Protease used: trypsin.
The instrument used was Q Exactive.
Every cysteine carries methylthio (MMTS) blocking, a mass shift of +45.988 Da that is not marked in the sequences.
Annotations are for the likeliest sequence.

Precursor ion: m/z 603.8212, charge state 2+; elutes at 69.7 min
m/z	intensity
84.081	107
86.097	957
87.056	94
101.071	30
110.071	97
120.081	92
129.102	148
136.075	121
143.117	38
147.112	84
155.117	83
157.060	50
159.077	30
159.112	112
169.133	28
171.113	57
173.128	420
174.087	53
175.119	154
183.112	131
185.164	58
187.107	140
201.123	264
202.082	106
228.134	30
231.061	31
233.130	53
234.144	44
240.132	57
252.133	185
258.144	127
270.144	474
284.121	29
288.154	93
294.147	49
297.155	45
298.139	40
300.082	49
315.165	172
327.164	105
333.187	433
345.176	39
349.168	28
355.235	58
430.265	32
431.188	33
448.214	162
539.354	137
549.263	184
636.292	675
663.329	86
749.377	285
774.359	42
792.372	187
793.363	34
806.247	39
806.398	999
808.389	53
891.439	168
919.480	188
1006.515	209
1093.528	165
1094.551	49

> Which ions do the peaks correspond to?
86.097 = L/I immonium; 143.117 = internal LG-CO; 159.077 = internal GT; 171.113 = internal LG; 173.128 = a_2; 175.119 = y_1; 183.112 = b_2-H2O; 201.123 = b_2; 240.132 = internal SLG-H2O; 258.144 = internal SLG; 270.144 = b_3-H2O; 288.154 = b_3; 333.187 = y_3; 345.176 = internal SSLG; 431.188 = y_4-NH3; 448.214 = y_4; 549.263 = y_5; 636.292 = y_6; 749.377 = y_7; 806.398 = y_8; 919.480 = y_9; 1006.515 = y_10

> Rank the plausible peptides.
LSSLGLSTN(deam)GTR (prob. 99%)

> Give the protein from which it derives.
Postreplication repair E3 ubiquitin-protein ligase RAD18 (RAD18, P10862), residues 290 to 301.